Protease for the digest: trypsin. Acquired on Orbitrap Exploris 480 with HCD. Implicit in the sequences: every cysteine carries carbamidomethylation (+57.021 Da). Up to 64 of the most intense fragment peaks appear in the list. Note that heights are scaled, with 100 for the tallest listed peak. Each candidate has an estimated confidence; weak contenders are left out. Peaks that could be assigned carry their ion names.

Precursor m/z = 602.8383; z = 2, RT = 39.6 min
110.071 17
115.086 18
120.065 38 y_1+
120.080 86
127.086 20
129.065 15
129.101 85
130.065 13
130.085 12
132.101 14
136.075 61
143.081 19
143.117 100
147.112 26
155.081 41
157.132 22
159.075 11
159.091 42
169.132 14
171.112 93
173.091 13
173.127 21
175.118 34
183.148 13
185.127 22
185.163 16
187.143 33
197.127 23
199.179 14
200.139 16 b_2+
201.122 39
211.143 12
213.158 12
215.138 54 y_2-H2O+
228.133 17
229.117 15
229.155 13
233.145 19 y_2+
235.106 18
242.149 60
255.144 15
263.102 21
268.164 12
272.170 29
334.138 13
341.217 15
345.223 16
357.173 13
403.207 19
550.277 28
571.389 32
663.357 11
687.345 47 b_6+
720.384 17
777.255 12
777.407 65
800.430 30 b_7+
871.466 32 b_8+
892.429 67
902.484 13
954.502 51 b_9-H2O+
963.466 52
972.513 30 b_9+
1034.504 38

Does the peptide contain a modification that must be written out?
The answer is no.

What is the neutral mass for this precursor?
1203.662 Da, calculated as (m/z − 1.00728) × 2.

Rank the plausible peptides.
{"KAMLQDIATLT": "high, 90%"}

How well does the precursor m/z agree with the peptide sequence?
The theoretical value, m/z 602.8339, yields a relative error of +7.2 ppm.

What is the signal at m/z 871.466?
The ion b_8+ accounts for m/z 871.466: the first 8 residues (KAMLQDIA), charge 1+.

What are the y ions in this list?
y1 and y2.

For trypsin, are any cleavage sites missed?
Missed cleavage count: 1; located after K1.